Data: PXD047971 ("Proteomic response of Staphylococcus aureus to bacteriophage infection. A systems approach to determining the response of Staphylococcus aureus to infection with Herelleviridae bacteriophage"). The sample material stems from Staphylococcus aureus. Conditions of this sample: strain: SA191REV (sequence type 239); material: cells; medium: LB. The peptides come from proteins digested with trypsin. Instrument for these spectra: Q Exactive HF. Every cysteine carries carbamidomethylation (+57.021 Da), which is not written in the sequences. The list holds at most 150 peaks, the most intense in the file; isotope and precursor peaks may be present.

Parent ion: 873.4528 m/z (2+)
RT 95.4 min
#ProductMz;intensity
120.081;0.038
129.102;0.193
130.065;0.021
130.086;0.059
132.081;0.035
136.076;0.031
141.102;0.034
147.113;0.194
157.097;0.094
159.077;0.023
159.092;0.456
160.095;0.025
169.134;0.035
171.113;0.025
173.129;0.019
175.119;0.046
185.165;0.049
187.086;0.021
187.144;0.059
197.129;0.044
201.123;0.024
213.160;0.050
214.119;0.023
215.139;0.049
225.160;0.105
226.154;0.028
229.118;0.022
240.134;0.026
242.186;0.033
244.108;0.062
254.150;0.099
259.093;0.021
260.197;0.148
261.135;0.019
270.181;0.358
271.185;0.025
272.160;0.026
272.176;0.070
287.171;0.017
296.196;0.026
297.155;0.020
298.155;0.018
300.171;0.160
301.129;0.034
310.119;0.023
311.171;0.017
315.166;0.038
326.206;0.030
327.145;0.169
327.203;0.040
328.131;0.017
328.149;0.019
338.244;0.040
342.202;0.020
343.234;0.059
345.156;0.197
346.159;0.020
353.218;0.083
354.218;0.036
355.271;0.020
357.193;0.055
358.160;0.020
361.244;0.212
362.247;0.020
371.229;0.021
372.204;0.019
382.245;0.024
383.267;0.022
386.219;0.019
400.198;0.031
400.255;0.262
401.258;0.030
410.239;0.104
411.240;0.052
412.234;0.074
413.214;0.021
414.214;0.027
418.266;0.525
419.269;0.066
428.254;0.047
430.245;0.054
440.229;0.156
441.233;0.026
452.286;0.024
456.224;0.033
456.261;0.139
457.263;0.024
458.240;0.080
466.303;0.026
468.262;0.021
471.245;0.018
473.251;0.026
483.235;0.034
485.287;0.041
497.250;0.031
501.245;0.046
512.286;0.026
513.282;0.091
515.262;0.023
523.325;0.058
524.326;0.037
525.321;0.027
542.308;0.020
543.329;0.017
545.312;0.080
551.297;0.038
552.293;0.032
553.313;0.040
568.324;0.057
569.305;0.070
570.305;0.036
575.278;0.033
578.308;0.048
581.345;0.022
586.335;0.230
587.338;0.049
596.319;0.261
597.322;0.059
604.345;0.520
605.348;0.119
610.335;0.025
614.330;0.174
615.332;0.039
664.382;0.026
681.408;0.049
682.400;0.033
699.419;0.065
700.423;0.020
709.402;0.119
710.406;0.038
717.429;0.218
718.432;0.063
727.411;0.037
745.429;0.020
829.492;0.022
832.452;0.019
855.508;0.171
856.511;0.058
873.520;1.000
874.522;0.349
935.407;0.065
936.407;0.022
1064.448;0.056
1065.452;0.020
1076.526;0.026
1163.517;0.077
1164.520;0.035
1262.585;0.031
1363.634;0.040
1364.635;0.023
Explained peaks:
| m/z | ion |
|---|---|
| 171.113 | b2 |
| 175.119 | y1 |
| 242.186 | a3 |
| 270.181 | b3 |
| 271.185 | b3 iso1 |
| 355.271 | a4 |
| 383.267 | b4 |
| 466.303 | b5-H2O |
| 575.278 | y5 |
| 935.407 | y9 |
| 936.407 | y9 iso1 |
| 1064.448 | y10 |
| 1065.452 | y10 iso1 |
| 1163.517 | y11 |
| 1164.520 | y11 iso1 |
| 1262.585 | y12 |
| 1363.634 | y13 |
| 1364.635 | y13 iso1 |
Candidates, best first:
1) IGVLTVVEGSTDEEAAR [90%]
Modifications: none
Elemental formula: C73H124N20O29
Error: +3.9 ppm
Matched intensity: 9%
Bonds covered: 9 of 16
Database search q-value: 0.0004